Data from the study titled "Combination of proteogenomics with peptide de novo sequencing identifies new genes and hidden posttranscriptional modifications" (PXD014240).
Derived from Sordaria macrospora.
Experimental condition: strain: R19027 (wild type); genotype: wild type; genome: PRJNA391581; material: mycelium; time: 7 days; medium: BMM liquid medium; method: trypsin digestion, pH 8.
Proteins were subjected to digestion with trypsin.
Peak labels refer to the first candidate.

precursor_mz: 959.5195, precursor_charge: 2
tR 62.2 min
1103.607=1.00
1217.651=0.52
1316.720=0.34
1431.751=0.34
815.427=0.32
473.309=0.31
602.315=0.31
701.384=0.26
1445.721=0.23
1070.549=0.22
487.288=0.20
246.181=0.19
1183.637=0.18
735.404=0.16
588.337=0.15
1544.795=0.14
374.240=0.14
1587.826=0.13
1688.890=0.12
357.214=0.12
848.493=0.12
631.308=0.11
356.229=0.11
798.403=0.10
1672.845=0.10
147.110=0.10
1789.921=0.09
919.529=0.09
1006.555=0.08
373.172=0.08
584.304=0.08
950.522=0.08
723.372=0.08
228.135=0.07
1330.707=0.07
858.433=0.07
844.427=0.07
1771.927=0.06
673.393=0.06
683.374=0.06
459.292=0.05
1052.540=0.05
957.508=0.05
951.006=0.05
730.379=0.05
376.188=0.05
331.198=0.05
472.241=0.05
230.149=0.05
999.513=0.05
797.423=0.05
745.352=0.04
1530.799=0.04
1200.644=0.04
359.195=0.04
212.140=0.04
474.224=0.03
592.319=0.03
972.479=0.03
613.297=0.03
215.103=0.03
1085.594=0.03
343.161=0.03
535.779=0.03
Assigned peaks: 147.11 is y1 +K, 246.18 is y2 +V, 374.24 is y3 +Q, 473.31 is y4 +V, 588.34 is y5 +D, 735.40 is y6 +F, 848.49 is y7 +L, 919.53 is y8 +A, 1006.56 is y9 +S, 1103.61 is y10 +P, 1217.65 is y11 +N, 1316.72 is y12 +V, 1431.75 is y13 +D, 1530.80 is y14 +V, 1587.83 is y15 +G, 1688.89 is y16 +T, 1789.92 is y17 +T, 230.15 is b2 +KT, 331.20 is b3 +T, 487.29 is b5 +GV, 602.32 is b6 +D, 701.38 is b7 +V, 815.43 is b8 +N, 999.51 is b10 +PS, 1070.55 is b11 +A, 535.78 is b11 2+, 1183.64 is b12 +L, 592.32 is b12 2+, 1330.71 is b13 +F, 1445.72 is b14 +D, 723.37 is b14 2+, 1544.80 is b15 +V, 1672.85 is b16 +Q, 1771.93 is b17 +V, 356.23 is y3-H2O, 357.21 is y3-NH3, 1085.59 is y10-H2O, 212.14 is b2-H2O, 584.30 is b6-H2O, 683.37 is b7-H2O, 797.42 is b8-H2O, 798.40 is b8-NH3, 1052.54 is b11-H2O, 459.29 is a5, 673.39 is a7, 950.52 is prec-H2O 2+, 951.01 is prec-NH3 2+, 215.10 is VD internal, 228.14 is VQ internal, 343.16 is DVQ internal, 359.20 is TTGV internal, 373.17 is TGVD internal, 376.19 is LFD internal, 631.31 is PSALFD internal
Leading candidate: KTTGVDVNPSALFDVQVK (99%)
Modifications: none; Elemental formula: C85H140N22O28; Calculated mass: 1917.0207 Da; Precursor mass error: +1.9 ppm; Matched intensity: 94%; Cleavages seen: 17 of 17; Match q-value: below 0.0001; From protein: Alpha-1,4 glucan phosphorylase (SMACR_09126, A0A8S8ZGG3); Position in protein: 603-620; Protein's organism: Sordaria macrospora